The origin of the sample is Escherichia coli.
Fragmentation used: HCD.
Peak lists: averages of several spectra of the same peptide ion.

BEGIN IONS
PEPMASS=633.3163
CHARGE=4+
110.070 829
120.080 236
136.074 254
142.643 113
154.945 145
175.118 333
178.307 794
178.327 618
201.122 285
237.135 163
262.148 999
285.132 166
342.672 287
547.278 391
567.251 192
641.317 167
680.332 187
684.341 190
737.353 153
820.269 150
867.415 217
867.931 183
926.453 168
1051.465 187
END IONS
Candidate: GGDHSILGAQDVVHFAELHGLN[Deamidated]SR (90%)
Mods: deamidation on N22 | Molecular formula: C109H168N34O36 | Intensity explained: 72% | Protein match: Bifunctional uridylyltransferase/uridylyl-removing enzyme (glnD, P27249)
Explained peaks: 262.148 is y2 | 110.070 is immonium H | 547.278 is y5 | 175.118 is y1 | 342.672 is y6^2 | 201.122 is internal SI | 120.080 is immonium F | 867.415 is b17^2 | 567.251 is b6 | 684.341 is y6 | 680.332 is b7 | 1051.465 is b11 | 867.931 is b17^2 iso1 | 926.453 is y8 | 641.317 is y11^2 | 285.132 is internal HF | 237.135 is internal VH | 737.353 is b8